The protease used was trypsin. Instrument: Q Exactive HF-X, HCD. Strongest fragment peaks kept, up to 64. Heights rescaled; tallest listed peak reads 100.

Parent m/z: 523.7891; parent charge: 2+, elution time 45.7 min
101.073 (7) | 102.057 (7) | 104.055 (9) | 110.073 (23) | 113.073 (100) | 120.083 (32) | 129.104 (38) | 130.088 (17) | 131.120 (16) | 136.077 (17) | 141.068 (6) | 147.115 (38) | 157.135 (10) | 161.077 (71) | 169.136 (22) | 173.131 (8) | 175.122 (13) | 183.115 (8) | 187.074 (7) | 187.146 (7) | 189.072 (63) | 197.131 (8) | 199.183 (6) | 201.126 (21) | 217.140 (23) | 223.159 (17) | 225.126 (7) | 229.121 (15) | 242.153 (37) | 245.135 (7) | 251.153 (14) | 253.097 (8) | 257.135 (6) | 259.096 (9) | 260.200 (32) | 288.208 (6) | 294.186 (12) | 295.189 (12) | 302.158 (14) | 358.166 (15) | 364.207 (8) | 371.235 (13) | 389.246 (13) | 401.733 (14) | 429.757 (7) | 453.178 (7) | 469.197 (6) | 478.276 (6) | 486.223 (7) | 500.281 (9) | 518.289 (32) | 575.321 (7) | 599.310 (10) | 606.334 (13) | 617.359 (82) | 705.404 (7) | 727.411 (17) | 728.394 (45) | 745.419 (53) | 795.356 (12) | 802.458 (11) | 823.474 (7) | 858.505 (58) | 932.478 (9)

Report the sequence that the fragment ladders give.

Precursor at m/z 523.7891 and 2+, hence neutral mass 1045.564 Da.

Reading from the C-terminal end, the y series starts at water plus a proton (19.018):
y1 147.115: +128.097 = K
y2 260.200: +113.085 = L/I
y3 389.246: +129.046 = E
y4 518.289: +129.043 = E
y5 617.359: +99.070 = V
y6 745.419: +128.060 = Q
y7 858.505: +113.086 = L/I
Subtract the last y ion from the whole peptide (MH+): 188.07 = a gap (could be G + M, or S + T, in either order)

Reading from the N-terminal end, the b series starts at a proton (1.007):
b2 189.072: +188.065 = a gap (could be G + M, or S + T, in either order)
b3 302.158: +113.086 = L/I

Partial sequence: [gap 188.065]LQVEELK. Read L as L or I.

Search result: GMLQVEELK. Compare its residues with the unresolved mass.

188.065: GM, 188.062 by calculation
Calculated mass 1045.548 Da; observed 1045.564 Da.

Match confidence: 99%
Fragment assignments: 147.115 = y1, 260.200 = y2, 389.246 = y3, 518.289 = y4, 617.359 = y5, 745.419 = y6, 858.505 = y7, 429.757 = y7^2+, 189.072 = b2, 302.158 = b3, 129.104 = y1-H2O, 130.088 = y1-NH3, 371.235 = y3-H2O, 500.281 = y4-H2O, 727.411 = y6-H2O, 728.394 = y6-NH3, 364.207 = y6-H2O^2+, 161.077 = a2, 201.126 = int(VE-CO), 217.140 = int(ML-CO), 229.121 = int(VE), 242.153 = int(LQ), 245.135 = int(ML), 259.096 = int(EE), 358.166 = int(VEE), 486.223 = int(QVEE), 101.073 = immonium Q, 102.057 = immonium E, 104.055 = immonium M